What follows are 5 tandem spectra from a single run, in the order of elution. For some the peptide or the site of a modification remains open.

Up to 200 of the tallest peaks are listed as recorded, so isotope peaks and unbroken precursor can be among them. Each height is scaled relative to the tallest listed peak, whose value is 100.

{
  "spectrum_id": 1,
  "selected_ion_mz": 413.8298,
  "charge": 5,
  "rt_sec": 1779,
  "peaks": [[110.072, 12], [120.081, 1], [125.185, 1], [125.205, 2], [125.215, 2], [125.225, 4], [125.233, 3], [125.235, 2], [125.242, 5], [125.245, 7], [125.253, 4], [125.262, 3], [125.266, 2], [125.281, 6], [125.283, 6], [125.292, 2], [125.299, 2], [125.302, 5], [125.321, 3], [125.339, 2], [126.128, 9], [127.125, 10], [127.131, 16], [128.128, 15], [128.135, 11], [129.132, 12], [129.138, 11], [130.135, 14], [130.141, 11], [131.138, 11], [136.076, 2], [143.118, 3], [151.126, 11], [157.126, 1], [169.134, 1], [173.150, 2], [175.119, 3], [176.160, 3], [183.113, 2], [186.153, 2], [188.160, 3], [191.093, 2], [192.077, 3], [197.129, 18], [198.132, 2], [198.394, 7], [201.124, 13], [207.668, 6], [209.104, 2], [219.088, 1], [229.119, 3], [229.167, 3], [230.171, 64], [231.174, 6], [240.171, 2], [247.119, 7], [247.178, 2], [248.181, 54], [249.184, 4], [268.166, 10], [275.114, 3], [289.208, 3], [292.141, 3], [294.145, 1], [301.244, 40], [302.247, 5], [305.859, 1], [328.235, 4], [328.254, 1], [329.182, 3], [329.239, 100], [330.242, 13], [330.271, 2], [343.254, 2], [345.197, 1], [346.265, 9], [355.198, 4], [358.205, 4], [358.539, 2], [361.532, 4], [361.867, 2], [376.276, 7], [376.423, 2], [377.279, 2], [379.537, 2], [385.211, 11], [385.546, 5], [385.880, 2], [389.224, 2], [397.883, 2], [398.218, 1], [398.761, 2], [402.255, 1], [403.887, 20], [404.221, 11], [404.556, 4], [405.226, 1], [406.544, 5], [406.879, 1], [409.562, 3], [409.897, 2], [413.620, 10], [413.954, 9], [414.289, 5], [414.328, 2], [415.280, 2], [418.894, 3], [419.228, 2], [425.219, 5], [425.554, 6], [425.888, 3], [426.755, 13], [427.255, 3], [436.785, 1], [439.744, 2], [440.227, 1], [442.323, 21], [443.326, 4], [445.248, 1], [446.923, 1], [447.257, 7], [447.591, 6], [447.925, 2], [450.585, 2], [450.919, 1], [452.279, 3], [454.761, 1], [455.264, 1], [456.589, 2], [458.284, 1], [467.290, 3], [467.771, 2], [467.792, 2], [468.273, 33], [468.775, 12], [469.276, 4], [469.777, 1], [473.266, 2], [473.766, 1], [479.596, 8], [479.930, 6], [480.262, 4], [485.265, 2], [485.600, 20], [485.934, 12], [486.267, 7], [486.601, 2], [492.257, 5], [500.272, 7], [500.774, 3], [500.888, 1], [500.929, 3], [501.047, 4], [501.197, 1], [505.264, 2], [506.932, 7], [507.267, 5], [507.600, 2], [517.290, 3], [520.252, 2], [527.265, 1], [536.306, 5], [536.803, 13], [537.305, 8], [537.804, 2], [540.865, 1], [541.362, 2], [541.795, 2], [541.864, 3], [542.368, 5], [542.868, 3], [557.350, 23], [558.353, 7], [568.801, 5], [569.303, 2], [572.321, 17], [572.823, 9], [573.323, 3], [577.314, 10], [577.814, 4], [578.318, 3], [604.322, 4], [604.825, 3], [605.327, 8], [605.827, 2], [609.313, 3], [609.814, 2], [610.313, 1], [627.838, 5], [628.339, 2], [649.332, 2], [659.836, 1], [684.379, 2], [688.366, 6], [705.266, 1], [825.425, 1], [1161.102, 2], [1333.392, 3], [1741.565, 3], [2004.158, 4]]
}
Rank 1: not identified

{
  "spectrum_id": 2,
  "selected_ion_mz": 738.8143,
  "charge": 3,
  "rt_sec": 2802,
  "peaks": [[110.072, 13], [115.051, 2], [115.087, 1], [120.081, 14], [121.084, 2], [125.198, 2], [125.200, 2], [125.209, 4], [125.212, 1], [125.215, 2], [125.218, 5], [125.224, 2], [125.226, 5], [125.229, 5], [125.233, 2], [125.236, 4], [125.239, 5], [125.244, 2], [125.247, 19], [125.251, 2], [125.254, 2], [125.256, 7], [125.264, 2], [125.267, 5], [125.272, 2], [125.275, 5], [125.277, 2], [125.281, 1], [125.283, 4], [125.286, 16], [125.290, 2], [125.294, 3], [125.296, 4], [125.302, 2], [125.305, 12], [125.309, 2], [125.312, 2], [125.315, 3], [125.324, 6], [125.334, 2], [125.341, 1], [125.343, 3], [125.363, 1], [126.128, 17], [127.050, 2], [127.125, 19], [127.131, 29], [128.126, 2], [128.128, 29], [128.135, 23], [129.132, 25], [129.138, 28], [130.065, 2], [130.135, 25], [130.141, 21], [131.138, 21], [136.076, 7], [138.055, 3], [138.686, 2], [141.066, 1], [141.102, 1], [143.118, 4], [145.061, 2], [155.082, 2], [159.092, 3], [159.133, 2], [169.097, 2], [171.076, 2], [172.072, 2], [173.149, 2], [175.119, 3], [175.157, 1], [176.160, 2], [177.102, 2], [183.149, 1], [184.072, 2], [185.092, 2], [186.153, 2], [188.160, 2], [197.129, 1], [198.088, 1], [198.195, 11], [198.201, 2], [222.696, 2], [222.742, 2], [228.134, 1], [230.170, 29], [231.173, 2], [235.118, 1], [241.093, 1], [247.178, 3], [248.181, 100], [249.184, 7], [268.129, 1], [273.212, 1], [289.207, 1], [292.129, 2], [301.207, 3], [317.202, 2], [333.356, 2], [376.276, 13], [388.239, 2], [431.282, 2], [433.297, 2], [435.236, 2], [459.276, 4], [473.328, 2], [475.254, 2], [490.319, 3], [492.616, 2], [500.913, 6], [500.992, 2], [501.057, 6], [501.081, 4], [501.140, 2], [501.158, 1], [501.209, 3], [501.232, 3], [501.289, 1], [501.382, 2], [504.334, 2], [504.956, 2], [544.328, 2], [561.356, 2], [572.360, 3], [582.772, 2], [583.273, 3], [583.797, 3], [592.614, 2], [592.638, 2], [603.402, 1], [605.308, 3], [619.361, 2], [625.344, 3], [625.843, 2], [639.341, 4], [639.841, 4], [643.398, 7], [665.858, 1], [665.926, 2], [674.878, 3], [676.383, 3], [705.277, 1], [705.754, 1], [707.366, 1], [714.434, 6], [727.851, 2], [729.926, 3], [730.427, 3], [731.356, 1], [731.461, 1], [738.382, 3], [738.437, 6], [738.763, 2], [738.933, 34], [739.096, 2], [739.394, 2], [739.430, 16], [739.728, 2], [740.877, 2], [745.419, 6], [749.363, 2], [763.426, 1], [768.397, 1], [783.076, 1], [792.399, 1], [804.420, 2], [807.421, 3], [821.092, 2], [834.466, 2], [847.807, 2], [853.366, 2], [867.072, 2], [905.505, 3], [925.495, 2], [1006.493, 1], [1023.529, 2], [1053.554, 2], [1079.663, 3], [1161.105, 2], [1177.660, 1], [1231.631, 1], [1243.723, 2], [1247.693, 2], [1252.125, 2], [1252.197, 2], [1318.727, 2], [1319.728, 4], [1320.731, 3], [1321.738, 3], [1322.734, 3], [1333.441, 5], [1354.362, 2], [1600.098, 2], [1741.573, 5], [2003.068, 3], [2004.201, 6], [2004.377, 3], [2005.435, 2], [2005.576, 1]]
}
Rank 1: no reliable match

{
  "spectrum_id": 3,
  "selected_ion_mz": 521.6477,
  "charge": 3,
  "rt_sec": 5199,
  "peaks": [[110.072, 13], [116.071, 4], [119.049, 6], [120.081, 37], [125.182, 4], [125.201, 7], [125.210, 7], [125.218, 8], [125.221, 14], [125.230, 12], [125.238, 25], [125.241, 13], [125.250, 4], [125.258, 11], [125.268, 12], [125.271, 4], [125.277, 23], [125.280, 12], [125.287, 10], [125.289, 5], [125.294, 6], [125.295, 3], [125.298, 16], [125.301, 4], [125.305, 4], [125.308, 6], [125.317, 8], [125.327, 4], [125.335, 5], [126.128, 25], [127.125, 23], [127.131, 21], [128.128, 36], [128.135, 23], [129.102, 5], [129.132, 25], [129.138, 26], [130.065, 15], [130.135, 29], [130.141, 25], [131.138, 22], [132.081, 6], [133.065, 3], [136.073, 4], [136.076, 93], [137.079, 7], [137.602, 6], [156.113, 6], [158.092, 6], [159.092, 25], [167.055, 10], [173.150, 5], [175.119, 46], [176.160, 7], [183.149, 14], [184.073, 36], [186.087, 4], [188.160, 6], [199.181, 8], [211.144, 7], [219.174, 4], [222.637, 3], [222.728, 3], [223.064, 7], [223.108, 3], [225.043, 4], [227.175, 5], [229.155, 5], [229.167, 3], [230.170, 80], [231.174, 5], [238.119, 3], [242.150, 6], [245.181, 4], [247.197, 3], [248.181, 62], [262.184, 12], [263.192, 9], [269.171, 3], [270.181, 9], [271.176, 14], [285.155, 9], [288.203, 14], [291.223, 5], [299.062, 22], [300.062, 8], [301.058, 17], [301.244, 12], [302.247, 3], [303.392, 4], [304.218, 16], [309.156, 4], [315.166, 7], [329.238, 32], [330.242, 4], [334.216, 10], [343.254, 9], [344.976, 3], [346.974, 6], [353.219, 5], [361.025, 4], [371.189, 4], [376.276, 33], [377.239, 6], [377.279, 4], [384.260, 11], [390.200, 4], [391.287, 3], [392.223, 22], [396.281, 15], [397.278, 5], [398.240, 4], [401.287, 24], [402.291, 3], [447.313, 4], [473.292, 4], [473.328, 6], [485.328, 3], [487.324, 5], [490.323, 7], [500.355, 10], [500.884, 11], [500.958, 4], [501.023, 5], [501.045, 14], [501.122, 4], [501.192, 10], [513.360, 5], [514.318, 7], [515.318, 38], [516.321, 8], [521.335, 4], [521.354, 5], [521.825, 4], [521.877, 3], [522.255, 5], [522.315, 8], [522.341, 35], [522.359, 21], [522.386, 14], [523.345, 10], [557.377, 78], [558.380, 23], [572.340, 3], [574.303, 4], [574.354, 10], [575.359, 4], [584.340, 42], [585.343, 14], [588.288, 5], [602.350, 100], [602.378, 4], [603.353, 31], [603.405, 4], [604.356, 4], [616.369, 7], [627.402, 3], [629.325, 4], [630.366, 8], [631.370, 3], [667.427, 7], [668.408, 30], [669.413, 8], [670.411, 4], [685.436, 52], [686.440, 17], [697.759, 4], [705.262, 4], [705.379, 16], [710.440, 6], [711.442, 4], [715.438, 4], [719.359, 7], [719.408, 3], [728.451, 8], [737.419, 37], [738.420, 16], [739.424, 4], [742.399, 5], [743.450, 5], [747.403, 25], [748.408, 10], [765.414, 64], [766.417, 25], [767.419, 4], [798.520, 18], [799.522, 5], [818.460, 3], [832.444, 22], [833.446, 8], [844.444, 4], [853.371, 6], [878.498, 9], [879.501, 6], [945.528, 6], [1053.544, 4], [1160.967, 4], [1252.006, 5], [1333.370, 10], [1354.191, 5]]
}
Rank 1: [TMT6plex]-VWSYLQGVLLR
Conf.: 0.99
Calculated monoisotopic mass: 1561.9183 Da
Labelled peaks:
* 126.13 = reporter
* 127.13 = reporter
* 127.13 = reporter
* 128.13 = reporter
* 128.14 = reporter
* 129.13 = reporter
* 129.14 = reporter
* 130.14 = reporter
* 130.14 = reporter
* 131.14 = reporter
* 136.08 = Y immonium
* 137.08 = Y immonium M+1
* 158.09 = y1-17
* 159.09 = W immonium
* 175.12 = y1
* 186.09 = QG internal
* 199.18 = LL-28 internal
* 227.18 = LL internal
* 230.17 = intact tag
* 231.17 = intact tag M+1
* 242.15 = LQ internal
* 270.18 = GVL internal
* 271.18 = y2-17
* 285.16 = QGV internal
* 288.20 = y2
* 301.24 = a1
* 302.25 = a1 M+1
* 329.24 = b1
* 330.24 = b1 M+1
* 384.26 = y3-17
* 398.24 = LQGV internal
* 401.29 = y3
* 402.29 = y3 M+1
* 487.32 = a2
* 500.36 = y4
* 515.32 = b2
* 516.32 = b2 M+1
* 557.38 = y5
* 558.38 = y5 M+1
* 574.35 = a3
* 575.36 = a3 M+1
* 584.34 = b3-18
* 585.34 = b3-18 M+1
* 602.35 = b3
* 603.35 = b3 M+1
* 604.36 = b3 M+2
* 668.41 = y6-17
* 669.41 = y6-17 M+1
* 670.41 = y6-17 M+2
* 685.44 = y6
* 686.44 = y6 M+1
* 737.42 = a4
* 738.42 = a4 M+1
* 739.42 = a4 M+2
* 747.40 = b4-18
* 748.41 = b4-18 M+1
* 765.41 = b4
* 766.42 = b4 M+1
* 767.42 = b4 M+2
* 798.52 = y7
* 799.52 = y7 M+1
* 878.50 = b5
* 879.50 = b5 M+1

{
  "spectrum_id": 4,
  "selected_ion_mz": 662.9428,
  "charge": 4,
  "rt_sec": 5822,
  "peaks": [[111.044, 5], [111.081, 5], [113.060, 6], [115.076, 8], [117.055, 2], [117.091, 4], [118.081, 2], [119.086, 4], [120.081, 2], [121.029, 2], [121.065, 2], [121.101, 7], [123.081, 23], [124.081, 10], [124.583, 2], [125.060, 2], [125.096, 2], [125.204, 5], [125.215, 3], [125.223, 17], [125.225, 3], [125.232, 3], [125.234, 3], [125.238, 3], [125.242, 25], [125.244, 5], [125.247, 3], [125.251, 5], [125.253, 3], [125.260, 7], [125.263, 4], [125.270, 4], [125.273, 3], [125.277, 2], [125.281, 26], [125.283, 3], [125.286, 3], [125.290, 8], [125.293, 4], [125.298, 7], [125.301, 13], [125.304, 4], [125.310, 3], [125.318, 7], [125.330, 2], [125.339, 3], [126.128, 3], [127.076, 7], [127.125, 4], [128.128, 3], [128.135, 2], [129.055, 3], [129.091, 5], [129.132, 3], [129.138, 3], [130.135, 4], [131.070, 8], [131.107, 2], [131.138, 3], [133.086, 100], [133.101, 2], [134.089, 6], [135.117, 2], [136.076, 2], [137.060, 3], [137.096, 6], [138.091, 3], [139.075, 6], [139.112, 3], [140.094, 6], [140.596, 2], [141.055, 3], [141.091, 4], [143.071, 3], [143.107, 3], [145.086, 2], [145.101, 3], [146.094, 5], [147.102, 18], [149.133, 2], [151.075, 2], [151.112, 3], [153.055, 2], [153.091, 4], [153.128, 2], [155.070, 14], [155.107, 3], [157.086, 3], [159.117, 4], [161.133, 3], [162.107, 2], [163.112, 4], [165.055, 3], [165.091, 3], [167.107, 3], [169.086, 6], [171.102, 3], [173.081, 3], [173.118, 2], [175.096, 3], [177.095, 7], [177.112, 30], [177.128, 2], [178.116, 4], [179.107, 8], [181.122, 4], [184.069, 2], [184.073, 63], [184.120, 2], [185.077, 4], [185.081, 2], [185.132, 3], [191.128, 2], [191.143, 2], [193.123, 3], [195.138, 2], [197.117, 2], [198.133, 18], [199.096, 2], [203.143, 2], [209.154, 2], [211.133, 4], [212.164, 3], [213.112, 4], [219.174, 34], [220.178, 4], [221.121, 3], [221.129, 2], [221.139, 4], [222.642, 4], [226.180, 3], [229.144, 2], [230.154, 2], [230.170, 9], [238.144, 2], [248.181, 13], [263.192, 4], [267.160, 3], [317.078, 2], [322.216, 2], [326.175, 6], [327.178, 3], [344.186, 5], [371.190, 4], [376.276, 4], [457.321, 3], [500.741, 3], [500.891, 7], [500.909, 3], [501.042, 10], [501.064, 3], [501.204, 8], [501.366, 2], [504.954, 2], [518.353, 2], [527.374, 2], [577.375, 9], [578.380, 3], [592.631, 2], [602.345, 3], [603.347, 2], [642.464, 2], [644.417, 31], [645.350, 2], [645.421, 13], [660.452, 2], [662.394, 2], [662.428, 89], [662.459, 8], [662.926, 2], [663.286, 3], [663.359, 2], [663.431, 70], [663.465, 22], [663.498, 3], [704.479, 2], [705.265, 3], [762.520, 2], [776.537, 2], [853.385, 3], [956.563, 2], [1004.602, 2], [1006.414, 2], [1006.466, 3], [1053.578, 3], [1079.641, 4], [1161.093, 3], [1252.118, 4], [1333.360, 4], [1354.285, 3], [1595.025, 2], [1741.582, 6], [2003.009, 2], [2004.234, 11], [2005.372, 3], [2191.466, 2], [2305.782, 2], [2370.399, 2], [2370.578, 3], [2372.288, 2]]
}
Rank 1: no peptide assigned

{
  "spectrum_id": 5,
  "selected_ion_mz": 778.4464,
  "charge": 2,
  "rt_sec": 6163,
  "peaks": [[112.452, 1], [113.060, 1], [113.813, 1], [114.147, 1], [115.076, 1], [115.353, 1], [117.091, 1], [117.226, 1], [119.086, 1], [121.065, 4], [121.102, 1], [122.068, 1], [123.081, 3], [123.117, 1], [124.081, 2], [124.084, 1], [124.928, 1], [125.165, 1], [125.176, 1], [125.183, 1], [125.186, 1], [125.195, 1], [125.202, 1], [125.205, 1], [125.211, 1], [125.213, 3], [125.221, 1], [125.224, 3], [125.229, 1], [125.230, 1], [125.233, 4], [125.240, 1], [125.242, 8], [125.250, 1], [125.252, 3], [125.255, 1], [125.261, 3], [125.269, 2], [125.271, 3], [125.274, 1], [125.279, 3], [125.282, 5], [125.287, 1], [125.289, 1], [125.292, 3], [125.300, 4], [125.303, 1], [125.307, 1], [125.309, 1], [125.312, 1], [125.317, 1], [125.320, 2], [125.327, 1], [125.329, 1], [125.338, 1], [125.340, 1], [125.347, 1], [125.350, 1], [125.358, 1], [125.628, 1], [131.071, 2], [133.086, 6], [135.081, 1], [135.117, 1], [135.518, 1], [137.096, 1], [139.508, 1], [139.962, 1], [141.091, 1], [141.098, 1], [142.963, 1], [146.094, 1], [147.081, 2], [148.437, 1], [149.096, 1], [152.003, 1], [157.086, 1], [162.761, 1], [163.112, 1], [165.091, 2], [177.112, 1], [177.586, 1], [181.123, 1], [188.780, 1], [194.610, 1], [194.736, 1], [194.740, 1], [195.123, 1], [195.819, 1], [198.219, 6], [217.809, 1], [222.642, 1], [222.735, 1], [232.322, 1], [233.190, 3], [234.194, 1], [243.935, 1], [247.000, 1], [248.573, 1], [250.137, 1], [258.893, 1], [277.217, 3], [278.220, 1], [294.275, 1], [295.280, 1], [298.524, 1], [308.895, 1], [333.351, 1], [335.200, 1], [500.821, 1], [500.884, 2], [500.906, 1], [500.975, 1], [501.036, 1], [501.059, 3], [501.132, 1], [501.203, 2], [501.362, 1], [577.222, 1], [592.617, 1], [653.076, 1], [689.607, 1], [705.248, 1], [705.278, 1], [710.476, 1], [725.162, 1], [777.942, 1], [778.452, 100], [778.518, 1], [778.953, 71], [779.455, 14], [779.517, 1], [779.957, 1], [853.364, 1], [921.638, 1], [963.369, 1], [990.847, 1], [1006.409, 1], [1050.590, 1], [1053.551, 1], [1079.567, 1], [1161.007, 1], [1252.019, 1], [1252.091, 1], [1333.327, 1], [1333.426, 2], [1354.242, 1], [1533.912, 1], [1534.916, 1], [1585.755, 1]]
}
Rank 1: no confident match

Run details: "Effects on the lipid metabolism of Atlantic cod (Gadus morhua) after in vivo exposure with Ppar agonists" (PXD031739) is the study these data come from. In terms of species, the sample is from Gadus morhua. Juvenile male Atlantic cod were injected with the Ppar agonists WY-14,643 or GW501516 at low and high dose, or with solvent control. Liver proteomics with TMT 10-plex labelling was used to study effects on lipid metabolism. Recorded for this sample: material: liver. The digesting enzyme was trypsin. Measured on Q Exactive (HCD).